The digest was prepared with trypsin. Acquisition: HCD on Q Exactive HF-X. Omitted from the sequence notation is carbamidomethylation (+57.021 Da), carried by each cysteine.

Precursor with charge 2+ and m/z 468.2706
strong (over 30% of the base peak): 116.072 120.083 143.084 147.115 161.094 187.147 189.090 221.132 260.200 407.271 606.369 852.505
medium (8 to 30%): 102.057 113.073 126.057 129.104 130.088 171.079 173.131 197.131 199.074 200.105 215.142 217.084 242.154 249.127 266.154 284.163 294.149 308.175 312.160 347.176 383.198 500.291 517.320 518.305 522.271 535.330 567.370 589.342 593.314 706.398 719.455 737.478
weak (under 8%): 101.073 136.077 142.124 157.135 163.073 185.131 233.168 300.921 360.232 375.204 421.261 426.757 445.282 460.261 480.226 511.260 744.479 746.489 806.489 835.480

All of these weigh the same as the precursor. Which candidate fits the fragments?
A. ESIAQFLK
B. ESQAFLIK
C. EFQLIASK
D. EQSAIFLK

The answer is A. Per candidate, the matched b and y ions number 9 for A, 6 for B, 2 for C and 4 for D.

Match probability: 99%
Fragment ions:
101.073  imm(Q)
102.057  a1
120.083  imm(F)
129.104  y1-H2O
130.088  y1-NH3
147.115  y1
157.135  int(IA-CO)
185.131  int(IA)
189.090  a2
199.074  b2-H2O
200.105  int(AQ)
217.084  b2
260.200  y2
312.160  b3-H2O
347.176  int(AQF)
360.232  y6^2
383.198  b4-H2O
407.271  y3
460.261  int(IAQF)
511.260  b5-H2O
517.320  y4-H2O
518.305  y4-NH3
535.330  y4
589.342  y5-NH3
606.369  y5
719.455  y6
806.489  y7